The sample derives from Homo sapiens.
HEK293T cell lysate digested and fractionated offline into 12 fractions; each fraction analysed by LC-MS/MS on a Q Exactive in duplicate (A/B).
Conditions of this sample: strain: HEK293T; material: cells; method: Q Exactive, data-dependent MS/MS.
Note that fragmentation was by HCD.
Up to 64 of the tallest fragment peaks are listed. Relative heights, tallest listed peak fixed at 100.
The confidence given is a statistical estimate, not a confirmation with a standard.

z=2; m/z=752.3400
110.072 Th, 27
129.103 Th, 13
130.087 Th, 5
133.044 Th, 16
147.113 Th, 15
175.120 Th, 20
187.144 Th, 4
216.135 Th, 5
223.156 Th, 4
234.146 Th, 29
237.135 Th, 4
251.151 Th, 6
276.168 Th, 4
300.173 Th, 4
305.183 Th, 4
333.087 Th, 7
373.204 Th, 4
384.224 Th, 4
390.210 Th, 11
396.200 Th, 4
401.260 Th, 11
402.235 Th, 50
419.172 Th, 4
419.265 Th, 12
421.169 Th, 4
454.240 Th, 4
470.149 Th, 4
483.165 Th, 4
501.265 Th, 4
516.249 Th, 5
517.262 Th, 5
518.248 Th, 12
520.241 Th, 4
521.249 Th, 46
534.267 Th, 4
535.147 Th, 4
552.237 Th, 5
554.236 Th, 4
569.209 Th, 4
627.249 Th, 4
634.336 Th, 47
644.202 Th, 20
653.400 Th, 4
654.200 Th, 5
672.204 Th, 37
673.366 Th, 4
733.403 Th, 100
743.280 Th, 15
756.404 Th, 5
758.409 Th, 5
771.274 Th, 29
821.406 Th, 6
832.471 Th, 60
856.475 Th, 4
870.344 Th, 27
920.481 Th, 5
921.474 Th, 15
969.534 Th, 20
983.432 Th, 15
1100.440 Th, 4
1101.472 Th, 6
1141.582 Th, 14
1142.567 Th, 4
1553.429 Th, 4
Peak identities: 175.120 [y1+ +R], 276.168 [y2+ +T], 390.210 [y3+ +N], 521.249 [y4+ +M], 634.336 [y5+ +I], 733.403 [y6+ +V], 832.471 [y7+ +V], 969.534 [y8+ +H], 1141.582 [y10+ +GD], 535.147 [b5+], 672.204 [b6+ +H], 771.274 [b7+ +V], 870.344 [b8+ +V], 983.432 [b9+ +I], 534.267 [y9-NH3++], 654.200 [b6-H2O+], 743.280 [a7+], 237.135 [int HV], 333.087 [int DC[+57.0215]G], 470.149 [int C[+57.0215]GDH], 110.072 [imm(H)], 133.044 [imm(C(cam))]
Likeliest peptide: SDC[+57.0215]GDHVVIMNTR
Match confidence: secure, 99%
Modified residues: carbamidomethylation on C3; Mass error: +3.2 ppm; Protein: Large ribosomal subunit protein uL13m (MRPL13, Q9BYD1)